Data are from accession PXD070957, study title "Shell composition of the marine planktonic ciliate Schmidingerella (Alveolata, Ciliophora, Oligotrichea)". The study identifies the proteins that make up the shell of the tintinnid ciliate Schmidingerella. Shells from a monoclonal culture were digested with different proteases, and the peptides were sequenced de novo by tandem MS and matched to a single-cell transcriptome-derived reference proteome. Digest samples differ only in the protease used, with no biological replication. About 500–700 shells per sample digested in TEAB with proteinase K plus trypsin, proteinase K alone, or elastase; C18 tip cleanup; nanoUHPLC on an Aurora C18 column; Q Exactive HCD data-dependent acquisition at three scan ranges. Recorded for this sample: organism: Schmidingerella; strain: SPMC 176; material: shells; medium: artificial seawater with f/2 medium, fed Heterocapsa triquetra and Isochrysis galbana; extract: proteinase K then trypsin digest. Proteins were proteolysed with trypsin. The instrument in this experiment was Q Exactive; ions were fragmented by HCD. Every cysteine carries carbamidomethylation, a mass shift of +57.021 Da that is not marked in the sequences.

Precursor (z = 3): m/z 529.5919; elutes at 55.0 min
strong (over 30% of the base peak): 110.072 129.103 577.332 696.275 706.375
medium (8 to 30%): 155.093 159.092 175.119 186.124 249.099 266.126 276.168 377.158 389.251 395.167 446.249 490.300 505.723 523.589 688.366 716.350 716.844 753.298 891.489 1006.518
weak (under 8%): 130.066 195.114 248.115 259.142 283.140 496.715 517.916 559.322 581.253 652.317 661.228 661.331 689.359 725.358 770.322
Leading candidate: HQEWDGKESTITR (near certain, 99%)
Modified residues: none
Formula: C67H103N21O24
Theoretical neutral mass: 1585.7485 Da
Bond coverage: 12 of 12
Neutral mass: 1585.754 Da
Order not shown by the fragments: none
What each peak is: y1 at 175.119; y2 at 276.168; y3 at 389.251; y4 at 490.300; y5 at 577.332; y6 at 706.375; y8 at 891.489; y8 2+ at 446.249; y9 at 1006.518; y11 2+ at 661.331; y12 2+ at 725.358; b2 at 266.126; b3 at 395.167; b4 at 581.253; b5 at 696.275; b6 at 753.298; b8 2+ at 505.723; y2-NH3 at 259.142; y3-H2O 2+ at 186.124; y5-H2O at 559.322; y6-H2O at 688.366; y11-H2O 2+ at 652.317; y12-H2O 2+ at 716.350; y12-NH3 2+ at 716.844; b2-H2O at 248.115; b2-NH3 at 249.099; b8-H2O 2+ at 496.715; parent-H2O 3+ at 523.589; imm H at 110.072; imm W at 159.092